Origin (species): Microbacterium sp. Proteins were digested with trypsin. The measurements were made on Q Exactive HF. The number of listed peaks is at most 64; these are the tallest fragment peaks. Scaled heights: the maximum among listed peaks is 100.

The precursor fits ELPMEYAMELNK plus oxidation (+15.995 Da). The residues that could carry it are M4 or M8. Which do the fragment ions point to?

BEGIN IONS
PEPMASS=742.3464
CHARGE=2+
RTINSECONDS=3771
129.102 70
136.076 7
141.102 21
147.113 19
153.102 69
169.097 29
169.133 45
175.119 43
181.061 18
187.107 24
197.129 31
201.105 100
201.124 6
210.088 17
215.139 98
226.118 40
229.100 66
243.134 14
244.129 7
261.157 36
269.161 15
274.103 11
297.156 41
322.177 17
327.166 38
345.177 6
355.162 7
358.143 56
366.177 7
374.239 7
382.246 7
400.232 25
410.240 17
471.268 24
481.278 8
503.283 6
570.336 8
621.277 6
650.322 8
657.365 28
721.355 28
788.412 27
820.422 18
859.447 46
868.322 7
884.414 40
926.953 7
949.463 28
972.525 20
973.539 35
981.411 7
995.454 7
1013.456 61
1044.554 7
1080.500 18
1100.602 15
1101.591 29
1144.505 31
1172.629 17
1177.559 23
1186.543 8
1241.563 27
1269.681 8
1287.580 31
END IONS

The modification is on M8: ELPMEYAM(ox)ELNK. Evidence: y6 at 721.355, y7 at 884.414 and y8 at 1013.456. Fits M8. Does not fit M4.

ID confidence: 0.99
What each peak is: 147.113 (y1), 261.157 (y2), 374.239 (y3), 503.283 (y4), 650.322 (y5), 721.355 (y6), 884.414 (y7), 1013.456 (y8), 1144.505 (y9), 1241.563 (y10), 621.277 (y10^2), 243.134 (b2), 981.411 (b8), 129.102 (y1-H2O), 244.129 (y2-NH3), 820.422 (y7-CH4SO), 949.463 (y8-CH4SO), 995.454 (y8-H2O), 1080.500 (y9-CH4SO), 1177.559 (y10-CH4SO), 322.177 (b3-H2O), 215.139 (a2), 358.143 (internal PME), 136.076 (immonium Y)